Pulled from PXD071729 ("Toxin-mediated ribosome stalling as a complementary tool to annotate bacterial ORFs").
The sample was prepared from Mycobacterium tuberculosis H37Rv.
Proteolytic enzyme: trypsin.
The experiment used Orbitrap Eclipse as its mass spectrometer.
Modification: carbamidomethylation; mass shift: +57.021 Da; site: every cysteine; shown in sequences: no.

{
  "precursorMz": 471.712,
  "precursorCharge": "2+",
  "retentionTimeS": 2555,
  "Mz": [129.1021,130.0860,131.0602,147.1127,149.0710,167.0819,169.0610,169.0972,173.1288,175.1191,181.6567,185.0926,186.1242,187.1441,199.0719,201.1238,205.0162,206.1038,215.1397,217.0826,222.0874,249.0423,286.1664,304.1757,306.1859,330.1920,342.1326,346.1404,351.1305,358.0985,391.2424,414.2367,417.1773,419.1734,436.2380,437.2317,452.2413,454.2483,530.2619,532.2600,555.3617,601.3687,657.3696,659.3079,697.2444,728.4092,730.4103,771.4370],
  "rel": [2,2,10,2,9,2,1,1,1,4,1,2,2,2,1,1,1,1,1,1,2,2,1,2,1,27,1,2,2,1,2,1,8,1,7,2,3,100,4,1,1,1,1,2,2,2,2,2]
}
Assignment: [Gln->pyro-Glu]-QMHEMGVK
How sure: 90%
Formula: C39H63N11O12S2 | Calculated monoisotopic mass: 941.4099 Da | Intensity explained: 3% | Backbone bonds with an ion: 2 of 7 | Protein match: S-adenosylmethionine-dependent methyltransferase UmaA (umaA, Q6MX39) | Position in protein: 175-182 | Organism: Mycobacterium tuberculosis
Peak identities: {"147.1127": "y1", "697.2444": "b6", "129.1021": "y1-H2O", "130.0860": "y1-NH3"}